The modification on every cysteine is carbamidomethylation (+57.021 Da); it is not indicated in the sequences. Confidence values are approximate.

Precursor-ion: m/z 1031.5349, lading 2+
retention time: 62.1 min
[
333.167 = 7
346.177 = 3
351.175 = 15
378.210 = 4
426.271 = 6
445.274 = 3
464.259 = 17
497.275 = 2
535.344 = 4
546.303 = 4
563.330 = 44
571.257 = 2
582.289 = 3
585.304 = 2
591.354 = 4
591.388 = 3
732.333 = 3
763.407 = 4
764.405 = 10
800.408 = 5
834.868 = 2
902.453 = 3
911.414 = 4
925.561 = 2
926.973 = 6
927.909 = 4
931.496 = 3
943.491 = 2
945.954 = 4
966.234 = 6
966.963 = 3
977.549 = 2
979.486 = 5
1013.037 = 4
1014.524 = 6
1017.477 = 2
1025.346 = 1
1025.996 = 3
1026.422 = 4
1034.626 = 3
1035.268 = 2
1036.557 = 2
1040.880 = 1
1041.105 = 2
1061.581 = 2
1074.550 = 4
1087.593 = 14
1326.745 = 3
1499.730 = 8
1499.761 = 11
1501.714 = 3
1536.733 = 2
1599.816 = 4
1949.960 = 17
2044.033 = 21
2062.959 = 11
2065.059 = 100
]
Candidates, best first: {"NVHIVPEQAVPDGDFPTVK": "90%"}
Molecular formula: C93H144N24O29 | Theoretical neutral mass: 2061.0531 Da | Error: +1.0 ppm | Bond coverage: 7 of 18 | Order not shown by the fragments: N1-H3, P6-A9, P11-D12, G13-D14, F15-K19
Fragment annotation:
m/z 333.167: b3-18
m/z 346.177: int FPT
m/z 351.175: b3
m/z 426.271: y4-18
m/z 464.259: b4
m/z 546.303: b5-17
m/z 563.330: b5
m/z 591.354: y5
m/z 763.407: y7
m/z 1074.550: y10
m/z 1087.593: b10
m/z 1499.730: y14

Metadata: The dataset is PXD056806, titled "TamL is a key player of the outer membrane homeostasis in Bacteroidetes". Sample species: Flavobacterium johnsoniae. Recorded for this sample: medium: CYE medium. Digestion enzyme: trypsin. Instrument | timsTOF Pro.